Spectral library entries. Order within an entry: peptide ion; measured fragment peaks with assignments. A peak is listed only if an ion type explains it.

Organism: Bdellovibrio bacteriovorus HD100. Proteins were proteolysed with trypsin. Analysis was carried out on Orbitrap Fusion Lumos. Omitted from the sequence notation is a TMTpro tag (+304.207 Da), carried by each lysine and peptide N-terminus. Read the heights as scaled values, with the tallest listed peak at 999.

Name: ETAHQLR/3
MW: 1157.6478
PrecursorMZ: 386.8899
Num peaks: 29
110.071 694 immonium H
175.119 295 y1
209.103 53 AH internal
266.124 109 HQ internal
277.164 535 y4^2+
288.203 265 y2
305.214 122 whole tag
312.683 68 y5^2+
372.203 69 b4^2+
398.251 118 y3-H2O
399.234 177 y3-NH3
406.263 122 a1
416.261 999 y3
434.257 663 b1
436.235 60 b5^2+
438.210 44 TAHQ internal
507.310 87 a2
517.294 216 b2-H2O
535.305 723 b2
536.294 122 y4-NH3
553.320 754 y4
578.346 206 a3
588.333 109 b3-H2O
606.342 570 b3
624.358 307 y5
707.394 18 y6-H2O
708.381 54 y6-NH3
725.404 413 y6
743.402 44 b4
Conf.: 0.99

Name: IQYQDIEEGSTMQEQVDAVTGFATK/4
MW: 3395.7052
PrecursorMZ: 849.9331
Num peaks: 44
120.080 139 immonium F
136.075 98 immonium Y
201.123 77 VT internal
229.118 53 DI internal
240.098 42 QE-H2O internal
241.081 83 EE-H2O internal
244.092 108 QD internal
258.108 74 QE internal
259.092 81 EE internal
286.139 44 VDA internal
292.128 63 QY internal
305.214 49 whole tag
306.144 53 TGF internal
316.113 76 EEG internal
343.160 54 QVD internal
358.161 45 DIE internal
386.166 98 QEQ internal
407.155 184 YQD internal
418.298 334 b1
451.319 591 y1
517.206 39 MQEQ internal
546.356 712 b2
552.367 999 y2
605.394 108 y3-H2O
623.404 687 y3
681.424 32 a3
709.419 422 b3
770.471 185 y4
809.481 96 y5-H2O
827.493 324 y5
837.477 335 b4
910.530 100 y6-H2O
928.540 417 y6
935.474 65 b5-NH3
952.505 978 b5
1027.606 89 y7
1065.587 435 b6
1098.645 43 y8
1194.630 227 b7
1213.676 82 y9
1323.674 160 b8
1380.691 91 b9
1467.726 45 b10
1550.759 47 b11-H2O
Conf.: 0.99